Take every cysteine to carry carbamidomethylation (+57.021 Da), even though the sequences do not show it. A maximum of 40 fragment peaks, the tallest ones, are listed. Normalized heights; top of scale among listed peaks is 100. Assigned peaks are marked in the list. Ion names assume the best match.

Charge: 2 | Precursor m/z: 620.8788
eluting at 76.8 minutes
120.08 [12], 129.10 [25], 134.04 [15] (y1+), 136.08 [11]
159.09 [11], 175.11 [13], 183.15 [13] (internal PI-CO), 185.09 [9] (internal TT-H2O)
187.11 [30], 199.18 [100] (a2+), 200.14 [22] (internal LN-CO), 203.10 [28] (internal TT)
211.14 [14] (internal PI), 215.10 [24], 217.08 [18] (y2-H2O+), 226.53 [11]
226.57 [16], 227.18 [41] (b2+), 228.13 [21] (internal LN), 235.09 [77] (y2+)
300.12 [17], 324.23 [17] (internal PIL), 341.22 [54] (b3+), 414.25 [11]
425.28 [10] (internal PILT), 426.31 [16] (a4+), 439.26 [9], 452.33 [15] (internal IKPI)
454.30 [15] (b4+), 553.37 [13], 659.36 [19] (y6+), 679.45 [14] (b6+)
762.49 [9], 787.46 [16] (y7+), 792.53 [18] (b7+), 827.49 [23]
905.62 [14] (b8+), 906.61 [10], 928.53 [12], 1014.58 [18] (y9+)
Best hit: LLNIKPILTTD (very high, 99%)
PTMs: none
Chemical formula: C57H101N13O17
Monoisotopic mass: 1239.7438 Da
Precursor mass error: -0.6 ppm
Share of listed intensity explained: 69%
Bond coverage: 9 of 10
From protein: EDD domain protein, DegV family (Ferpe_0892, H9UBW1)
Residues: 178-188
Specificity: one end was not made by the enzyme

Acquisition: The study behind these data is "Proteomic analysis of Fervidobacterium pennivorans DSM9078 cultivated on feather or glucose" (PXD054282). The sample is from Fervidobacterium pennivorans DSM 9078. The sample: strain: DSM 9078; genome: CP003260. The proteins had been digested by trypsin. Data acquired on Orbitrap Exploris 480.